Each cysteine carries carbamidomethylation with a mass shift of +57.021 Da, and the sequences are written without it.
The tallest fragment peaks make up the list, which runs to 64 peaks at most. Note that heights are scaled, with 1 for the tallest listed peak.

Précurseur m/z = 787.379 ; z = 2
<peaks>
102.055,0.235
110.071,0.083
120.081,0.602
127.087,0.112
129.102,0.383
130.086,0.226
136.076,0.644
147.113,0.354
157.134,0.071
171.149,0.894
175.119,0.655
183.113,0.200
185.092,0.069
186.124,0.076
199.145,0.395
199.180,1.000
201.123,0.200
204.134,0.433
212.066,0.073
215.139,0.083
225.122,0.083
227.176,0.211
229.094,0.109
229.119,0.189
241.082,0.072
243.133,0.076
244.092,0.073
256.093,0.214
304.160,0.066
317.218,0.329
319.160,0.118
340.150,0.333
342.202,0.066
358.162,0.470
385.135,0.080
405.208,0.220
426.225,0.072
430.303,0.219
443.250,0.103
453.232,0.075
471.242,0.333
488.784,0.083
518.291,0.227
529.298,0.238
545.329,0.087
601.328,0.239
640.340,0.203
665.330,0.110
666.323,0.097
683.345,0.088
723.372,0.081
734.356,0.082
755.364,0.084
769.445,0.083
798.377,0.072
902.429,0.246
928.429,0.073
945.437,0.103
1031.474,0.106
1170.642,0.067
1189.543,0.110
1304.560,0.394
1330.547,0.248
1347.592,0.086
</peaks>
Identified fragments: {"y_1": 175.12, "y_5": 683.35, "y_6": 798.38, "y_7": 945.44, "y_11": 1347.59, "b_2": 227.18, "b_3": 342.20, "y_5-H2O": 665.33, "y_5-NH3": 666.32, "y_7-NH3": 928.43, "y_11-NH3": 1330.55, "a_2": 199.18, "immonium E": 102.06, "immonium F": 120.08, "immonium Y": 136.08}
Suggested sequence: LIDGTEFDSSYK(carb)R
Confidence: leaning, 70%
Measured neutral mass: 1572.743 Da

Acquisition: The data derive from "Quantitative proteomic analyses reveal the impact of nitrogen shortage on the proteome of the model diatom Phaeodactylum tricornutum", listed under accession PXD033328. Sample from Phaeodactylum tricornutum. The digest was prepared with trypsin. MS2 spectra: HCD, acquired on Q Exactive HF.